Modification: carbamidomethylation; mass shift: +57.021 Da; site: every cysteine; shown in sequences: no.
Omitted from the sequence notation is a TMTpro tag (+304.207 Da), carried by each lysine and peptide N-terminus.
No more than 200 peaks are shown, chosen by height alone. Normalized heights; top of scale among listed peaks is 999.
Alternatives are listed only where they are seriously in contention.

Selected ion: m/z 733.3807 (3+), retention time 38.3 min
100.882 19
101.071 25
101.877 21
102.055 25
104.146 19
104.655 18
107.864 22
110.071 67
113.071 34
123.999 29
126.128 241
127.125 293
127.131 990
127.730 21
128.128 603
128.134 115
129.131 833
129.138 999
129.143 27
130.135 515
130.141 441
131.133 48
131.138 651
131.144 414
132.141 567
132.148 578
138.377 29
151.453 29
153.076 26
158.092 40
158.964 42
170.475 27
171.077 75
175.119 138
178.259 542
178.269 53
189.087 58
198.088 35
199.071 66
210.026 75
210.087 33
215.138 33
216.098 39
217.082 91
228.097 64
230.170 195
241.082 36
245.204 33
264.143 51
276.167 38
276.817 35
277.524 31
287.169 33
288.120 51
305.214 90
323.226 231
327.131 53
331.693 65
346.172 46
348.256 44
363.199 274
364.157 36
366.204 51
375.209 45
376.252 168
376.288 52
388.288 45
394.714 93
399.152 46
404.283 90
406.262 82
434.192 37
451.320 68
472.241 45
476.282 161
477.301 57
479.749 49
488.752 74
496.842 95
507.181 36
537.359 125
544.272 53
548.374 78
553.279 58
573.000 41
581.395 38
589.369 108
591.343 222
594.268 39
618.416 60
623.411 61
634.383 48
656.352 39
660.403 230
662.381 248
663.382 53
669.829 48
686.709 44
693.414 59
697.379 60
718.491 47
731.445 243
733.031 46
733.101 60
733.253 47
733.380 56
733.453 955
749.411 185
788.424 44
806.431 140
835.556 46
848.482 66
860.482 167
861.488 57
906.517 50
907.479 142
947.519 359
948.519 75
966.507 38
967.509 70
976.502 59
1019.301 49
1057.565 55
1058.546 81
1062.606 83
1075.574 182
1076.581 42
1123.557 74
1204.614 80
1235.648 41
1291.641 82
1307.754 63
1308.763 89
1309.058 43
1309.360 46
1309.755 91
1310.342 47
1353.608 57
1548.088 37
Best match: ATNASGTSEQSEAALISTR, probability 99%
Modified residues: only the fixed ones
Monoisotopic mass: 2197.1147 Da
Error: +2.5 ppm
Backbone bonds with an ion: 18 of 18
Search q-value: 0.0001
Protein: Cardiomyopathy-associated protein 5 (Cmya5, Q70KF4)
Taxon: Mus musculus
Annotation:
101.071  immonium Q
102.055  immonium E
126.128  tag reporter
127.125  tag reporter
127.131  tag reporter
128.128  tag reporter
128.134  tag reporter
129.131  tag reporter
129.138  tag reporter
129.143  tag reporter
130.135  tag reporter
130.141  tag reporter
131.133  tag reporter
131.138  tag reporter
131.144  tag reporter
132.141  tag reporter
132.148  tag reporter
158.092  y1-17
171.077  internal TS-18
175.119  y1
189.087  internal TS
198.088  internal TN-18
199.071  internal SE-18
216.098  internal TN
217.082  internal SE
276.167  y2
288.120  internal SEA
305.214  tag ion
346.172  y3-17
348.256  a1
363.199  y3
376.252  b1
476.282  y4
477.301  b2
589.369  y5
591.343  b3
634.383  a4
660.403  y6
662.381  b4
663.382  b4 13C
731.445  y7
733.380  precursor^3
749.411  b5
788.424  b6-18
806.431  b6
860.482  y8
861.488  y8 13C
907.479  b7
947.519  y9
948.519  y9 13C
976.502  b8-18
1057.565  y10-18
1058.546  y10-17
1075.574  y10
1076.581  y10 13C
1123.557  b9
1204.614  y11
1291.641  y12

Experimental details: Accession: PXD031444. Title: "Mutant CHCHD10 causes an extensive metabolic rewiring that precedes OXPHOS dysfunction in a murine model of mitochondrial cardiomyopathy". The sample material stems from Mus musculus. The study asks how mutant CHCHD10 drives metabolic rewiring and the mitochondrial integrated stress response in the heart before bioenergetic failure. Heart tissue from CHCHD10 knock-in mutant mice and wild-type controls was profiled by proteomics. Sample details: material: heart. Enzyme used for proteolysis: trypsin. Fragmentation by HCD; spectra measured on Orbitrap Fusion Lumos.